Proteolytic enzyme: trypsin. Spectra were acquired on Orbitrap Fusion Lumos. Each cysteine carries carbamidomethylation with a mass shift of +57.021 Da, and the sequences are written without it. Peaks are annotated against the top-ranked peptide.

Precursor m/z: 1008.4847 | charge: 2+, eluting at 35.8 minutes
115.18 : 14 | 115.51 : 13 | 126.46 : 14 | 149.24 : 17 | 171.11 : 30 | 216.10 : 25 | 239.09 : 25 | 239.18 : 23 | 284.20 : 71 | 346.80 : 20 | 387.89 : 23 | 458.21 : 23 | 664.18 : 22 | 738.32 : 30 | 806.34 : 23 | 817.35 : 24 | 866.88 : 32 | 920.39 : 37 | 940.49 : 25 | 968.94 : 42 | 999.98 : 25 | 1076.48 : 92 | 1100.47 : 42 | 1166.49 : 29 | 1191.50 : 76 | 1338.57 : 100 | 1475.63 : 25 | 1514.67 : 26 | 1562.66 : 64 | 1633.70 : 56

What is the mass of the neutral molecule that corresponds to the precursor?
A neutral mass of 2014.955 Da follows from (m/z − 1.00728) × 2.

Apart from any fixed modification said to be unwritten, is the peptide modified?
No.

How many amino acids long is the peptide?
Peptide length = 18 residues.

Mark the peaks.
171.11 is b2+, 284.20 is b3+, 738.32 is y12++, 817.35 is y14++, 866.88 is y15++, 920.39 is y7+, 940.49 is b9+, 999.98 is precursor-NH3++, 1076.48 is y9+, 1191.50 is y10+, 1338.57 is y11+, 1475.63 is y12+, 1562.66 is y13+, 1633.70 is y14+

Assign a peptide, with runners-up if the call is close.
VALVASHFDGVECEVNNR (0.99)

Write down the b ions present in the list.
b2, b3 and b9.

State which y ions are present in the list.
y7, y9, y10, y11, y12, y13, y14 and y15.

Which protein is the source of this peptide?
Uridine phosphorylase (Q5XW14), residues 42 to 59; number of other genes with the same peptide: 6.

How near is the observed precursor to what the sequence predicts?
From the calculated m/z, 1008.4838, an error of +0.9 ppm follows.